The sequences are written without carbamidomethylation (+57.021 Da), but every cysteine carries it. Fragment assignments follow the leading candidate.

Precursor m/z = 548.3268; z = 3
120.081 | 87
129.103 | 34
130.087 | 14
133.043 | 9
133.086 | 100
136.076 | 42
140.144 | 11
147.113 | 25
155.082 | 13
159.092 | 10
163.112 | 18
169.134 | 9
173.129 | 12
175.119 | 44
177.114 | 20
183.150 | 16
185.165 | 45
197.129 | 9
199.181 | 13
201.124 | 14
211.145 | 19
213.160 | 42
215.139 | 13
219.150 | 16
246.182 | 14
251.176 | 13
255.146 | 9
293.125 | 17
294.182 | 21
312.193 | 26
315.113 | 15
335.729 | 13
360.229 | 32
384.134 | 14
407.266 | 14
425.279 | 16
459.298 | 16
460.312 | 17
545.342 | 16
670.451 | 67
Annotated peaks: 120.08 is immonium F, 129.10 is y(1)-H2O, 130.09 is y(1)-NH3, 133.04 is immonium C(cam), 147.11 is y(1), 185.17 is a(2), 213.16 is b(2), 246.18 is y(2), 294.18 is internal PLT-H2O, 312.19 is internal PLT, 315.11 is internal PGC, 335.73 is y(6) 2+, 360.23 is b(3), 425.28 is internal IPLT, 459.30 is b(4), 460.31 is y(4), 670.45 is y(6)
Interpretation: IVFVPGCSIPLTIVK
Conf.: 0.99
Molecular formula: C78H131N17O19S
Error: +3.5 ppm
Explained intensity: 52%
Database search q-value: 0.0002
From protein: Arginine--tRNA ligase, cytoplasmic (RARS1, P54136)
Measured neutral mass: 1641.959 Da

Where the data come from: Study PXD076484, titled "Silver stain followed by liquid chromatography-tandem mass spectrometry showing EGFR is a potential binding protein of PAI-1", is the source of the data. Source organism: Homo sapiens. Conditions of this sample: strain: Panc-1; material: pancreatic ductal adenocarcinoma cells; treatment: pull-down with bait Flag-PAI-1; extract: anti-Flag immunoprecipitate. The proteins were cleaved with trypsin. The spectra come from Q Exactive Plus, and fragmentation was by HCD.